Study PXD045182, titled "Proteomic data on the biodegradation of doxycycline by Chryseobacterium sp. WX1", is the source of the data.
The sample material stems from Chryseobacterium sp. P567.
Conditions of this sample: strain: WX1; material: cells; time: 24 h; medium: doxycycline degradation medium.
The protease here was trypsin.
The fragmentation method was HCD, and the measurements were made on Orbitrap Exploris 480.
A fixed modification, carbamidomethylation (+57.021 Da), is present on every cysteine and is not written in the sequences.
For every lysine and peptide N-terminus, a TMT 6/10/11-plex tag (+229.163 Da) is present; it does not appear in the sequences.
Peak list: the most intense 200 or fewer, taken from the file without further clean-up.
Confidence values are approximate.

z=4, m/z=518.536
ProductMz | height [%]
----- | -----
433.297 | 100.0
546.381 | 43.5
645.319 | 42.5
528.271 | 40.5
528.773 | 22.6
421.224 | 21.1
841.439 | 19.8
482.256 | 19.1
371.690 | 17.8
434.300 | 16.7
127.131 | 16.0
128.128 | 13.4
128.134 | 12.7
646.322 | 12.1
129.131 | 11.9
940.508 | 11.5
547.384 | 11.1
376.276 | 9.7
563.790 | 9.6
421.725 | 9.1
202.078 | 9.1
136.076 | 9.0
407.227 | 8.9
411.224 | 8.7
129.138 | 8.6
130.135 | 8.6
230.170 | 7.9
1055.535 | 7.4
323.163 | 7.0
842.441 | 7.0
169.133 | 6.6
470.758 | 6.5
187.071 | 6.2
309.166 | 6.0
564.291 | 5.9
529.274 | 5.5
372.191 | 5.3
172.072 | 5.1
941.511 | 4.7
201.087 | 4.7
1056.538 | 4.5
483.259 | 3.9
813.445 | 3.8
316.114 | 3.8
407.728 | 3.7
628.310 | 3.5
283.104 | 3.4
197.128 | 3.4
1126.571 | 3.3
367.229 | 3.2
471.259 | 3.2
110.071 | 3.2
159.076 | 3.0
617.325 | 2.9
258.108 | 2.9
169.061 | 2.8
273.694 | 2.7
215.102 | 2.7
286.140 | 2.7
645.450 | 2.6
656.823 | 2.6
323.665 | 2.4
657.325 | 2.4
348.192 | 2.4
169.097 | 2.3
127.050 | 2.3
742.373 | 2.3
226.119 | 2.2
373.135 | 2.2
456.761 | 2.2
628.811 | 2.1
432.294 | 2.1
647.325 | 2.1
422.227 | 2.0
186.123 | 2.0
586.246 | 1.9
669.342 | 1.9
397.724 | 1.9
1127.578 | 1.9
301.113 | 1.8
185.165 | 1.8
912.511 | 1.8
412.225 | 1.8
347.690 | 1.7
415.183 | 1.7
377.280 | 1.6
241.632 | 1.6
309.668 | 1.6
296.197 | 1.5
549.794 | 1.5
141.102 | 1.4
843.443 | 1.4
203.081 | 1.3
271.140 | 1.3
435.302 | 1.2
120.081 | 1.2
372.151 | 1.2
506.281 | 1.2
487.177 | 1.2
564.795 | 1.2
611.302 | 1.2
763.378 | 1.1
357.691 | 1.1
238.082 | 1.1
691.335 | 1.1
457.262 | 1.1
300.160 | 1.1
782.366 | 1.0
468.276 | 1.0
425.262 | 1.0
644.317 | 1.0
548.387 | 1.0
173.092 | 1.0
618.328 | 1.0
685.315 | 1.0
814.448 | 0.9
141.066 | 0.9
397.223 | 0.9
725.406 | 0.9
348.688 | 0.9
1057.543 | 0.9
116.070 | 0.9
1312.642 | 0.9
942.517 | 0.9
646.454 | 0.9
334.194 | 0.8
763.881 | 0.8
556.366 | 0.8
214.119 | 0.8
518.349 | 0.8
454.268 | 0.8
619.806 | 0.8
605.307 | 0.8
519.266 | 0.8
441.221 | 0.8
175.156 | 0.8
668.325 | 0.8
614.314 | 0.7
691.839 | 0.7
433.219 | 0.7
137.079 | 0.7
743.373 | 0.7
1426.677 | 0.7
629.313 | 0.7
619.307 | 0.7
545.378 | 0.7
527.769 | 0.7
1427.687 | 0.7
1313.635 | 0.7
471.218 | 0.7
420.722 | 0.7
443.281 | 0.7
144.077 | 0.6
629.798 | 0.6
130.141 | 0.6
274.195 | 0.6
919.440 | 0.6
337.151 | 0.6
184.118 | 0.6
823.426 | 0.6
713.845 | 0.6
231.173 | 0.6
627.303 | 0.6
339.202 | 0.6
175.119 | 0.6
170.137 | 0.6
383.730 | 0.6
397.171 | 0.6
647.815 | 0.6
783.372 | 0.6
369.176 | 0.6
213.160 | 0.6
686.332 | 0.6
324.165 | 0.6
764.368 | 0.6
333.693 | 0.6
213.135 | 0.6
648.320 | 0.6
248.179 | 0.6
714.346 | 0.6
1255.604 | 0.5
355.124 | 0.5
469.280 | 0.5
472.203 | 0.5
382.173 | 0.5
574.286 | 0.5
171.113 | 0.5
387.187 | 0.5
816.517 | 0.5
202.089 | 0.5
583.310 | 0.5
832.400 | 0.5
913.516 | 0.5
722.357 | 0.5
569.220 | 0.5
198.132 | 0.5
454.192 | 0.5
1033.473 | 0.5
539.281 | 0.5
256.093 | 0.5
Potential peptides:
- HDYPVVDAEGNVIGK (0.99)
Modifications: only the fixed ones
Calculated mass: 2070.1151 Da
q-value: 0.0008
Order taken from the database: none
Identified fragments: 376.276 -> y1, 433.297 -> y2, 546.381 -> y3, 273.694 -> y3++, 645.450 -> y4, 816.517 -> y6, 367.229 -> b1, 184.118 -> b1++, 482.256 -> b2, 241.632 -> b2++, 645.319 -> b3, 323.163 -> b3++, 742.373 -> b4, 371.690 -> b4++, 841.439 -> b5, 421.224 -> b5++, 940.508 -> b6, 470.758 -> b6++, 1055.535 -> b7, 528.271 -> b7++, 1126.571 -> b8, 563.790 -> b8++, 1255.604 -> b9, 628.310 -> b9++, 1312.642 -> b10, 656.823 -> b10++, 1426.677 -> b11, 713.845 -> b11++, 763.378 -> b12++, 627.303 -> b3-H2O, 823.426 -> b5-H2O, 619.307 -> b9-H2O++, 647.815 -> b10-H2O++, 617.325 -> a3, 813.445 -> a5, 912.511 -> a6, 144.077 -> internal GN-CO, 159.076 -> internal DA-CO, 169.133 -> internal PV-CO, 171.113 -> internal IG, 172.072 -> internal GN, 173.092 -> internal AE-CO, 185.165 -> internal VI-CO, 186.123 -> internal NV-CO, 187.071 -> internal DA, 197.128 -> internal PV, 201.087 -> internal AE, 213.160 -> internal VI, 214.119 -> internal NV, 215.102 -> internal VD, 258.108 -> internal AEG, 271.140 -> internal GNV, 283.104 -> internal EGN-H2O, 286.140 -> internal VDA, 296.197 -> internal PVV, 301.113 -> internal EGN, 316.114 -> internal DAE, 372.151 -> internal AEGN, 373.135 -> internal DAEG, 411.224 -> internal PVVD, 415.183 -> internal VDAE, 611.302 -> internal PVVDAE, 110.071 -> imm H, 136.076 -> imm Y, 230.170 -> whole tag, 127.131 -> reporter ion, 128.128 -> reporter ion, 128.134 -> reporter ion, 129.131 -> reporter ion, 129.138 -> reporter ion, 130.135 -> reporter ion, 130.141 -> reporter ion, 137.079 -> imm Y M+1, 170.137 -> internal PV-CO M+1, 198.132 -> internal PV M+1, 202.089 -> internal AE M+1, 231.173 -> whole tag M+1, 274.195 -> y3++ M+1, 323.665 -> b3++ M+1, 324.165 -> b3++ M+2, 372.191 -> b4++ M+1, 377.280 -> y1 M+1, 412.225 -> internal PVVD M+1, 421.725 -> b5++ M+1, 422.227 -> b5++ M+2, 434.300 -> y2 M+1, 435.302 -> y2 M+2, 471.259 -> b6++ M+1, 483.259 -> b2 M+1, 528.773 -> b7++ M+1, 529.274 -> b7++ M+2, 547.384 -> y3 M+1, 548.387 -> y3 M+2, 564.291 -> b8++ M+1, 564.795 -> b8++ M+2, 618.328 -> a3 M+1, 619.806 -> b9-H2O++ M+1, 628.811 -> b9++ M+1, 629.313 -> b9++ M+2, 646.322 -> b3 M+1, 646.454 -> y4 M+1, 647.325 -> b3 M+2, 648.320 -> b10-H2O++ M+1, 657.325 -> b10++ M+1, 714.346 -> b11++ M+1, 743.373 -> b4 M+1, 763.881 -> b12++ M+1, 814.448 -> a5 M+1, 842.441 -> b5 M+1, 843.443 -> b5 M+2, 913.516 -> a6 M+1, 941.511 -> b6 M+1, 942.517 -> b6 M+2, 1056.538 -> b7 M+1, 1057.543 -> b7 M+2, 1127.578 -> b8 M+1, 1313.635 -> b10 M+1, 1427.687 -> b11 M+1